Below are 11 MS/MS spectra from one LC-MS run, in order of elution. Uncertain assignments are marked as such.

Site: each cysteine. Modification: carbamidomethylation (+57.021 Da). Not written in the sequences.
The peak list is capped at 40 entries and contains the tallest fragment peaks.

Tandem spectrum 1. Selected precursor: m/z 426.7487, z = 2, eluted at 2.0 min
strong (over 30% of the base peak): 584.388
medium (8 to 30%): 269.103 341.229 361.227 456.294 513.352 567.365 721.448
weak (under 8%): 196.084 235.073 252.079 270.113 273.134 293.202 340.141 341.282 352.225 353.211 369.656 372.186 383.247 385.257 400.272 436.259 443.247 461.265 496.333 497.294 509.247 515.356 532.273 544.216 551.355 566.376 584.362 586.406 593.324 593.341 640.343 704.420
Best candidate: MHAIRPK [probable]
Theoretical neutral mass: 851.4800 Da; Precursor mass error: +3.4 ppm; Matched intensity: 67%; Cleavages seen: 4 of 6; Residues the ladder does not order: R5-K7
Fragment annotation:
y(5)	584.39
y(4)	513.35
y(6)²⁺	361.23
y(6)	721.45
y(5)-NH3	567.37
int(AIR)	341.23
b(2)	269.10
y(6)-NH3	704.42
b(3)	340.14
y(3)	400.27

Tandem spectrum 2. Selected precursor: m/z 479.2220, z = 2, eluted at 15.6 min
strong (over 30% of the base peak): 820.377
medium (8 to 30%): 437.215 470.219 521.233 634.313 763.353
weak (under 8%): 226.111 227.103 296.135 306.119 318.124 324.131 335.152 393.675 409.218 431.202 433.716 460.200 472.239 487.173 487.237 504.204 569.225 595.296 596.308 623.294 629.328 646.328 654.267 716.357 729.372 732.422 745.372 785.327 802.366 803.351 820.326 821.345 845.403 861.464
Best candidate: HGELWCR [secure]
Theoretical neutral mass: 956.4287 Da; Precursor mass error: +0.8 ppm; Matched intensity: 80%; Cleavages seen: 5 of 6; Residues the ladder does not order: C6-R7
Fragment annotation:
y(6)	820.38
y(4)	634.31
y(5)	763.35
precursor-H2O²⁺	470.22
b(4)	437.22
y(3)	521.23
b(3)	324.13
b(3)-H2O	306.12
a(4)	409.22
b(5)	623.29
y(6)-H2O	802.37
y(3)-NH3	504.20
y(2)-NH3	318.12
a(5)	595.30
y(6)-NH3	803.35
a(3)	296.14
int(LWC)	460.20
y(2)	335.15

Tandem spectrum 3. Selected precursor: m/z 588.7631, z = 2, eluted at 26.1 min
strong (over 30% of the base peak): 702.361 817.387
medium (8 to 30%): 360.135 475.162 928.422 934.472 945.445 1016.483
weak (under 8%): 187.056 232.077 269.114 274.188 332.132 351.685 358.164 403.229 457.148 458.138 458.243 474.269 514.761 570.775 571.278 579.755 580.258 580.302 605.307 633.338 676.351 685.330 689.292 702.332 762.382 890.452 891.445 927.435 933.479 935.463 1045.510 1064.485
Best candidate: CAQDPMAEVR [secure]
Theoretical neutral mass: 1175.5063 Da; Precursor mass error: +4.5 ppm; Matched intensity: 76%; Cleavages seen: 8 of 9; Residues the ladder does not order: V9-R10
Fragment annotation:
y(6)	702.36
y(7)	817.39
y(8)	945.45
b(3)	360.14
b(4)	475.16
y(8)-NH3	928.42
y(9)	1016.48
y(4)	474.27
y(5)	605.31
y(6)²⁺	351.69
precursor-H2O²⁺	579.76
y(8)-H2O	927.44
b(4)-NH3	458.14
y(2)	274.19
b(2)	232.08
y(6)-NH3	685.33
y(3)	403.23
b(4)-H2O	457.15

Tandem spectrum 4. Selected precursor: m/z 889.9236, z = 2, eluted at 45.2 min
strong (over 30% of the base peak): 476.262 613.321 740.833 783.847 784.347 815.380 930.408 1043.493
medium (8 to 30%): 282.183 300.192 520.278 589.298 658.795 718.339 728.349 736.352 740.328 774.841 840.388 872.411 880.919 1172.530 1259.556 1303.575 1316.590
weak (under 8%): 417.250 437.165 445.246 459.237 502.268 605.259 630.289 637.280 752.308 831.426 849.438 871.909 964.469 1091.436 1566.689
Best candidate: VLSYGSELDSDHPGFR [secure]
Theoretical neutral mass: 1777.8271 Da; Precursor mass error: +3.1 ppm; Matched intensity: 94%; Cleavages seen: 12 of 15; Residues the ladder does not order: P13-R16
Fragment annotation:
y(4)	476.26
y(14)²⁺ iso1	784.35
y(5)	613.32
y(14)²⁺	783.85
y(7)	815.38
y(8)	930.41
y(9)	1043.49
y(13)²⁺ iso1	740.83
y(12)²⁺	658.80
y(13)²⁺	740.33
precursor-H2O²⁺	880.92
y(15)²⁺	840.39
y(12)	1316.59
b(7)	736.35
y(6)	728.35
b(12)	1303.58
y(10)	1172.53
y(11)	1259.56
b(3)	300.19
b(7)-H2O	718.34
b(3)-H2O	282.18
y(14)-H2O²⁺	774.84
b(5)	520.28
b(6)-H2O	589.30
b(9)	964.47
y(14)	1566.69
y(11)²⁺	630.29
b(4)-H2O	445.25
int(YGSE)	437.17
b(5)-H2O	502.27
b(8)	849.44
b(8)-H2O	831.43
y(4)-NH3	459.24

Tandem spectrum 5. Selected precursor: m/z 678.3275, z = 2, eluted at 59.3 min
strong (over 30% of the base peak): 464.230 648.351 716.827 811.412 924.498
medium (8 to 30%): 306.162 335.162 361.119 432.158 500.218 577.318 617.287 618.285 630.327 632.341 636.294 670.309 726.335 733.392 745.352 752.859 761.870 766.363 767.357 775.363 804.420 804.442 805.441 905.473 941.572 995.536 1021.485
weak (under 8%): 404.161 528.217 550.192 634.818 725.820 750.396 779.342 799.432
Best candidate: MDNALYAISMAR [secure]
Theoretical neutral mass: 1354.6373 Da; Precursor mass error: +2.3 ppm; Matched intensity: 47%; Cleavages seen: 6 of 11; Residues the ladder does not order: M1-N3, S9-R12
Fragment annotation:
y(7)	811.41
y(8)	924.50
y(6)	648.35
y(4)	464.23
y(5)	577.32
b(4)	432.16
y(9)	995.54
b(3)	361.12
b(7)	779.34
b(5)-NH3	528.22
a(4)	404.16

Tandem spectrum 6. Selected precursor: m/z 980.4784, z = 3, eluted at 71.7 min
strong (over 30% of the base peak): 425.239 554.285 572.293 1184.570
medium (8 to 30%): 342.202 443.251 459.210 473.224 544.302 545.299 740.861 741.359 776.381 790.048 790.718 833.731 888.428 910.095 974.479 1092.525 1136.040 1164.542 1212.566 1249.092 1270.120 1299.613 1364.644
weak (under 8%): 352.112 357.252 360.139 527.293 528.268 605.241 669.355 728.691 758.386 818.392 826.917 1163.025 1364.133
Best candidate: VIETEPSPYCIVAPDTVIHCEGDPIK [probable]
Theoretical neutral mass: 2938.4092 Da; Precursor mass error: +1.4 ppm; Matched intensity: 75%; Cleavages seen: 9 of 25; Residues the ladder does not order: V1-I2, P8-V12, P14-D23, P24-K26
Fragment annotation:
y(21)²⁺	1184.57
b(5)	572.29
b(5)-H2O	554.29
b(4)-H2O	425.24
y(19)²⁺	1092.53
b(4)	443.25
b(3)	342.20
y(13)²⁺ iso1	741.36
y(22)²⁺	1249.09
y(23)²⁺	1299.61
y(24)²⁺ iso1	1364.64
y(14)²⁺	776.38
a(5)	544.30
precursor-H2O³⁺	974.48
y(13)²⁺	740.86
y(20)²⁺	1136.04
int(IETE)	473.22
y(24)²⁺	1364.13
int(ETE)	360.14
b(6)	669.36
y(3)	357.25
int(PSPYC)	605.24

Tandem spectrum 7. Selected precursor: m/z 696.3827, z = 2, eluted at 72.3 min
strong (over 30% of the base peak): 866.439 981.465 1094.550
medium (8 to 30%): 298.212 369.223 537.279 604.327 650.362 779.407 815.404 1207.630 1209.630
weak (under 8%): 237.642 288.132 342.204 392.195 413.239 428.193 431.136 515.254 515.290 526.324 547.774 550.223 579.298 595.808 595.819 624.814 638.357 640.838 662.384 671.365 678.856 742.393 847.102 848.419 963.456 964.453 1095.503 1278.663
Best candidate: LALLDSEINTFR [secure]
Theoretical neutral mass: 1390.7456 Da; Precursor mass error: +3.7 ppm; Matched intensity: 75%; Cleavages seen: 8 of 11; Residues the ladder does not order: N9-R12
Fragment annotation:
y(8)	981.47
y(9)	1094.55
y(7)	866.44
y(5)	650.36
y(4)	537.28
y(6)	779.41
y(10)	1207.63
y(10)²⁺	604.33
b(3)	298.21
y(11)	1278.66
b(5)	526.32
int(ALLD)	413.24
y(10)-NH3²⁺	595.81
y(9)²⁺	547.77
b(7)	742.39
y(8)-H2O iso1	964.45
y(8)-H2O	963.46
int(LLD)	342.20
y(7)-H2O	848.42

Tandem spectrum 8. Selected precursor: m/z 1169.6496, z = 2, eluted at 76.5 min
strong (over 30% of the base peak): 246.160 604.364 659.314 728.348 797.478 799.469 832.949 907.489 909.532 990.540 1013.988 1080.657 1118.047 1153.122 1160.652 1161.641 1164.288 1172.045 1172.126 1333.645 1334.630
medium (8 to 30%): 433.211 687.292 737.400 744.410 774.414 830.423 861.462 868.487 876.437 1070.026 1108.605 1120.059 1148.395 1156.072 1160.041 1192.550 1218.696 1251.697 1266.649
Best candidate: YSTVAHLTNATVVIAPPPIFAR [uncertain]
Fragment annotation:
y(7)	797.48
precursor-H2O²⁺	1160.65
y(2)	246.16
b(17)²⁺	868.49
b(4)-H2O	433.21

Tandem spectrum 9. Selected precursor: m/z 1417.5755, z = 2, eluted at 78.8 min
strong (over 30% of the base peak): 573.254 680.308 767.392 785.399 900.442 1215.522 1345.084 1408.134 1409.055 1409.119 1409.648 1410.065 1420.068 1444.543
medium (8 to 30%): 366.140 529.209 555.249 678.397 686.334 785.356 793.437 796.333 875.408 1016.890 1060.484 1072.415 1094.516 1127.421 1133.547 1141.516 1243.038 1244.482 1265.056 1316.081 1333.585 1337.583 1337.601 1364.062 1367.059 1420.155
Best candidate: LSEQDLVDCSWGFGNNGCDGGEDFR [probable]
Theoretical neutral mass: 2833.1344 Da; Precursor mass error: +0.7 ppm; Matched intensity: 34%; Cleavages seen: 7 of 24; Residues the ladder does not order: L1-D5, C9-W11, F13-D19, G20-R25
Fragment annotation:
b(7)	785.40
precursor-NH3²⁺	1409.06
y(6)	680.31
b(7)-H2O	767.39
b(8)	900.44
b(5)	573.25
y(13)	1444.54
b(11)	1333.59
b(6)	686.33
b(5)-H2O	555.25
y(22)-NH3²⁺	1244.48

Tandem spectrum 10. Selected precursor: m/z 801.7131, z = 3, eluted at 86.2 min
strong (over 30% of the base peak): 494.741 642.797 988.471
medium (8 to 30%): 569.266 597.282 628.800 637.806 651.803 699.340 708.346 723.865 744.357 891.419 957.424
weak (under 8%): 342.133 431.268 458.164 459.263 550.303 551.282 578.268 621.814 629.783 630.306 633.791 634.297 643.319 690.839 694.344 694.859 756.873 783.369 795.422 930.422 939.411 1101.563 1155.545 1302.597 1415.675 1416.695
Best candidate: GRLPDEDSSPTFLPFFCYVR [probable]
Theoretical neutral mass: 2402.1365 Da; Precursor mass error: -7.9 ppm; Matched intensity: 82%; Cleavages seen: 8 of 19; Residues the ladder does not order: G1-D7, P10-T11, C17-R20
Fragment annotation:
y(7)	988.47
b(12)-H2O²⁺	642.80
y(7)²⁺	494.74
b(12)²⁺	651.80
b(9)	957.42
b(13)²⁺	708.35
y(11)²⁺	723.87
b(13)-H2O²⁺	699.34
y(5)	744.36
y(6)	891.42
y(4)	597.28
b(11)-H2O²⁺	569.27
y(8)	1101.56
b(9)-H2O	939.41
int(PTFL)	459.26
b(7)	783.37
b(11)²⁺	578.27
y(8)²⁺	551.28
b(14)²⁺	756.87
int(PDE)	342.13
b(12)	1302.60
b(13)	1415.68

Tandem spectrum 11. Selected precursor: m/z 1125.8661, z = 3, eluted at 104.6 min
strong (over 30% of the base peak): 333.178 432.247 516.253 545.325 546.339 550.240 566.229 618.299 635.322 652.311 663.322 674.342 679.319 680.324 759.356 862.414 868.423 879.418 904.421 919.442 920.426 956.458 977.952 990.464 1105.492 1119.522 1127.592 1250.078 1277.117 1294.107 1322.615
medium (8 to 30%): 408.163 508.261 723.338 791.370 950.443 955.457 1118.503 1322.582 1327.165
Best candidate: AFMEALQAGADISM(ox)IGQFGVGFYSCYLVADK [probable]
Theoretical neutral mass: 3374.5662 Da; Precursor mass error: +3.1 ppm; Matched intensity: 43%; Cleavages seen: 14 of 30; Residues the ladder does not order: A1-A5, I12-V20, G21-F22, C25-Y26, A29-K31
Fragment annotation:
y(11)	1322.62
b(6)	663.32
y(4)	432.25
y(3)	333.18
y(5)	545.33
a(6)	635.32
b(11)	1105.49
b(10)	990.46
y(7)	868.42
b(8)	862.41
b(5)	550.24
b(9)	919.44
int(FME)	408.16
b(7)	791.37
y(8)	955.46
y(9)	1118.50

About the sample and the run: Derived from Adineta vaga. The sample: material: whole animal soluble protein extract. enzyme=trypsin. Note that the instrument was timsTOF Pro.